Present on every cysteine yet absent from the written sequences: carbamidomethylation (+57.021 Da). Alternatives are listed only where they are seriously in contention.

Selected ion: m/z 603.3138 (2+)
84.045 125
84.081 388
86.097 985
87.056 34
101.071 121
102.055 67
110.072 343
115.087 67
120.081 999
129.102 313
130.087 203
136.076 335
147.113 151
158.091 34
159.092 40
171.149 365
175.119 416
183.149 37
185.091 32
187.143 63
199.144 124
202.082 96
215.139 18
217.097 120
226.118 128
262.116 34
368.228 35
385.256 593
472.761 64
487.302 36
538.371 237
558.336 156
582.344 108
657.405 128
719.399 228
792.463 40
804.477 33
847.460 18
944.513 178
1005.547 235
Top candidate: FNPQHFLFR (very strong)
Chemical formula: C59H80N16O12 | Mass error: -0.9 ppm | Bonds covered: 5 of 8 | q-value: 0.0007 | Precursor neutral mass: 1204.613 Da
Explained peaks:
84.045 125 immonium Q-17
84.081 388 n/a
86.097 985 immonium L/I
87.056 34 immonium N
101.071 121 immonium Q
102.055 67 n/a
110.072 343 immonium H
115.087 67 n/a
120.081 999 immonium F
129.102 313 n/a
130.087 203 n/a
136.076 335 n/a
147.113 151 n/a
158.091 34 y1-17
159.092 40 n/a
171.149 365 n/a
175.119 416 y1
183.149 37 n/a
185.091 32 n/a
187.143 63 n/a
199.144 124 n/a
202.082 96 n/a
215.139 18 n/a
217.097 120 n/a
226.118 128 int. PQ
262.116 34 b2
368.228 35 n/a
385.256 593 n/a
472.761 64 y7^2+
487.302 36 n/a
538.371 237 n/a
558.336 156 n/a
582.344 108 y4
657.405 128 n/a
719.399 228 y5
792.463 40 n/a
804.477 33 n/a
847.460 18 y6
944.513 178 y7
1005.547 235 n/a
Likely co-fragmented peptide: VVSNFVAQALR (2+, m/z 602.34): 199.144 -> b2, 487.302 -> y4, 558.336 -> y5, 657.405 -> y6, 804.477 -> y7, 1005.547 -> y9

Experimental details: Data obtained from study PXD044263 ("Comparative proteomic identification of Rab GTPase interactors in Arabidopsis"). Species of origin: Arabidopsis thaliana. Sample details: strain: Col-0; material: roots; treatment: naphthyl acetic acid; dose: 5 µM; time: 3 days after treatment (17 days growth); medium: 0.3x Murashige and Skoog, 1% sucrose, liquid; extract: anti-GFP co-immunoprecipitation of crosslinked microsomes. Proteolysis was carried out with trypsin. Note that the instrument was Q Exactive.